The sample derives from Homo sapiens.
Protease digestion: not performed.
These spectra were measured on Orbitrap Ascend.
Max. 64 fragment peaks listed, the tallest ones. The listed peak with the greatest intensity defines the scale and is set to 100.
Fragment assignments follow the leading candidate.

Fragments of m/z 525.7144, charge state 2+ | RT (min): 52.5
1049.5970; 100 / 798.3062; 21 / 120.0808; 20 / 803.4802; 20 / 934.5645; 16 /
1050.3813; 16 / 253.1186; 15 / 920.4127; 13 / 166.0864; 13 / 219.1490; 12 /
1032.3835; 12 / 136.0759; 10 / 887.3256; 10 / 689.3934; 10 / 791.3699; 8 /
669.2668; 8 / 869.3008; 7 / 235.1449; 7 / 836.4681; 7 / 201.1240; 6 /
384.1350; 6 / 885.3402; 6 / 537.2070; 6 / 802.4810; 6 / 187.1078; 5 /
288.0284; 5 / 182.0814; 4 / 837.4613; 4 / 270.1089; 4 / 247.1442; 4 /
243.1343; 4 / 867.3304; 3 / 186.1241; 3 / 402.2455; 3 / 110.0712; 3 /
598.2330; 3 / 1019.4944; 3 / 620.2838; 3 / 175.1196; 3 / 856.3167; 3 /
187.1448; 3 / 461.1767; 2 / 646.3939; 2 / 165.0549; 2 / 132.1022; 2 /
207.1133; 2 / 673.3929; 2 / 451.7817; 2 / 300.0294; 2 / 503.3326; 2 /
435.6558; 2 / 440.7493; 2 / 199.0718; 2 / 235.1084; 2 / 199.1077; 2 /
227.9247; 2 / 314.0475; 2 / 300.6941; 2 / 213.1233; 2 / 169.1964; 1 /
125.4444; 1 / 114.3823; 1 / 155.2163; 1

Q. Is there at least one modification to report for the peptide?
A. No, there is none to report.

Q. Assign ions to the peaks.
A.
110.0712  Imm-H
120.0808  Imm-F
166.0864  y1
235.1084  y2-H2O
253.1186  y2
384.1350  b3
598.2330  b5
669.2668  b6
798.3062  b7
867.3304  b8-H2O
885.3402  b8

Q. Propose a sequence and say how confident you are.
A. MHDVDAESF (very strong)

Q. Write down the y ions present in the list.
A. y1 and y2.